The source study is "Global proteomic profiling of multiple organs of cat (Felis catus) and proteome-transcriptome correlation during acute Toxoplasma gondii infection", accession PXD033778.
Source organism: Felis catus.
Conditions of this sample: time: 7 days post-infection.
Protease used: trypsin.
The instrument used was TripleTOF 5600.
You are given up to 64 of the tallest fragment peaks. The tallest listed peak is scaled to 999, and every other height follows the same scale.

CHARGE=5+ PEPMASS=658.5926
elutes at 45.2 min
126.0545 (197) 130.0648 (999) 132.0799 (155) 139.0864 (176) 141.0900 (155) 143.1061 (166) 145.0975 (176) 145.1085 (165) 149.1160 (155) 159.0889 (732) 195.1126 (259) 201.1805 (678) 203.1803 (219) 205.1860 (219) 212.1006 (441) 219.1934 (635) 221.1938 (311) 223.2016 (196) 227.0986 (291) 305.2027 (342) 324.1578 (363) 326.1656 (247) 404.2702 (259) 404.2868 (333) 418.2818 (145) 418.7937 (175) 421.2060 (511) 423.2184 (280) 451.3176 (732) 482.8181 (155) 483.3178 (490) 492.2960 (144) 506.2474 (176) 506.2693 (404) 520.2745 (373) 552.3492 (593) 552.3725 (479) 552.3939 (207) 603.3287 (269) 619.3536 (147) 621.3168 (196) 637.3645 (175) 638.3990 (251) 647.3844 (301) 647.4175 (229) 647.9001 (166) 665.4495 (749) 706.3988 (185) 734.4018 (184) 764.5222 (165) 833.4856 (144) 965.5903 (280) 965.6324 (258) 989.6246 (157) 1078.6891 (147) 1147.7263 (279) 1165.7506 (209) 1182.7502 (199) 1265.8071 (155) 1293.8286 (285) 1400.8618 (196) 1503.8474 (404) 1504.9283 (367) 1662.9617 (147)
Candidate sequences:
1. (itraq8)-VK(itraq8)EISQPNWTPPPEVTLVLTK(itraq8), 0.99
Theoretical neutral mass: 3287.9261 Da; Precursor error: +0.1 ppm; Explained intensity: 29%; Bond coverage: 10 of 20; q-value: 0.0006; Protein match: Protein disulfide-isomerase (PDIA4, A0ABI8A4T8); Position in protein: 314-334; Measured neutral mass: 3287.927 Da; Order taken from the database: Q6-P11, P12-L17
Marked peaks:
159.0889  imm W
324.1578  int PPE
404.2868  b1
418.7937  b2 2+
451.3176  y1
483.3178  b3 2+
552.3725  y2
638.3990  b6-H2O 2+
665.4495  y3
764.5222  y4
965.6324  b3
1078.6891  b4
1147.7263  b5-H2O
1165.7506  b5
1400.8618  y10